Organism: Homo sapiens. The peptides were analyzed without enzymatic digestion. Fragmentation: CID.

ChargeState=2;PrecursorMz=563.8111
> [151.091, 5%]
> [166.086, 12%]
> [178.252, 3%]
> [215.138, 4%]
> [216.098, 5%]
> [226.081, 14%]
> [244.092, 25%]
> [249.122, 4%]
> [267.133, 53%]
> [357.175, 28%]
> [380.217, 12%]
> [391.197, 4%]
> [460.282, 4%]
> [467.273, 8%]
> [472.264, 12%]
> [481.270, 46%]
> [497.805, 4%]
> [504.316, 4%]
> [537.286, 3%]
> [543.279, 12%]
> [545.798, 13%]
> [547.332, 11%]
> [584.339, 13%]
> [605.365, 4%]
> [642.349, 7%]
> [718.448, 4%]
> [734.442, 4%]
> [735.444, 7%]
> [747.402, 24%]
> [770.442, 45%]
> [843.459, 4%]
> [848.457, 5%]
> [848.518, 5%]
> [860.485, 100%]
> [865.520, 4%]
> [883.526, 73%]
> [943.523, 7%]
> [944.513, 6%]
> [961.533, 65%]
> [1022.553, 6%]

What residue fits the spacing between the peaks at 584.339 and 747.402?
The gap comes to 163.063. The residue that fits is tyrosine (Y), residue mass 163.063.

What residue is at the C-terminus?
Phenylalanine, i.e. F.

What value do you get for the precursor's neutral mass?
Multiplying (m/z − 1.00728) by 2 gives a neutral mass of 1125.608 Da.

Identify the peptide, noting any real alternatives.
1. NEIKVYITF	near certain, 99%

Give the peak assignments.
166.086 → y1+
267.133 → y2+
380.217 → y3+
543.279 → y4+
642.349 → y5+
770.442 → y6+
883.526 → y7+
244.092 → b2+
357.175 → b3+
584.339 → b5+
747.402 → b6+
860.485 → b7+
961.533 → b8+
481.270 → b8++
249.122 → y2-H2O+
865.520 → y7-H2O+
226.081 → b2-H2O+
843.459 → b7-NH3+
943.523 → b8-H2O+
944.513 → b8-NH3+
472.264 → b8-H2O++
216.098 → a2+
215.138 → internal IT
504.316 → internal IKVY

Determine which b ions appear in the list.
b2, b3, b5, b6, b7 and b8.

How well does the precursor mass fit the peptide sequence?
The computed m/z is 563.8108; the error is therefore +0.6 ppm.

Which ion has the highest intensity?
m/z 860.485 = b7+; the first 7 residues (NEIKVYI), charge 1+.